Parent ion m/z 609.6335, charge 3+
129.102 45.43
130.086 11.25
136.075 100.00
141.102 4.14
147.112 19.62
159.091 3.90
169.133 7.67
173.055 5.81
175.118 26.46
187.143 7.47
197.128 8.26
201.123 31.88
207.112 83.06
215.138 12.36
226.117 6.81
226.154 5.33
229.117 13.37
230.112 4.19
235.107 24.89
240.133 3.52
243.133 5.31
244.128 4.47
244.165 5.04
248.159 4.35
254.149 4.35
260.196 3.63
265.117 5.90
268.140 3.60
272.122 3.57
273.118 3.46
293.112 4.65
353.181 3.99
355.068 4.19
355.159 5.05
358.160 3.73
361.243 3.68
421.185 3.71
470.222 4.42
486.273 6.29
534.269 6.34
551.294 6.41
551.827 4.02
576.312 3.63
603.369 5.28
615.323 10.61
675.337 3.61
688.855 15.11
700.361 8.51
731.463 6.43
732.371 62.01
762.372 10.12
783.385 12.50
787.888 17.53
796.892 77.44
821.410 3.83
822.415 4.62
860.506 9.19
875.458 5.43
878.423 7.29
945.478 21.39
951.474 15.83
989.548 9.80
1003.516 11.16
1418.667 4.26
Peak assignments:
175.118  y1
421.185  y3
534.269  y4
945.478  y9
551.294  y10++
615.323  y11++
688.855  y12++
732.371  y13++
796.892  y14++
878.423  y15++
235.107  b2
273.118  y2-NH3
787.888  y14-H2O++
207.112  a2
265.117  internal YE-CO
293.112  internal YE
136.075  imm. Y
Best candidate: AYESFQRPSAGVLMDR (confident, 99%)
Precursor error: +0.3 ppm
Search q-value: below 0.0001
Measured neutral mass: 1825.879 Da

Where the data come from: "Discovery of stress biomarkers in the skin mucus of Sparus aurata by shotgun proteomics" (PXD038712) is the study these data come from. organism=Sparus aurata. The sample: material: skin mucus; treatment: hypoxia. Digestion: trypsin. Acquisition was done on Q Exactive.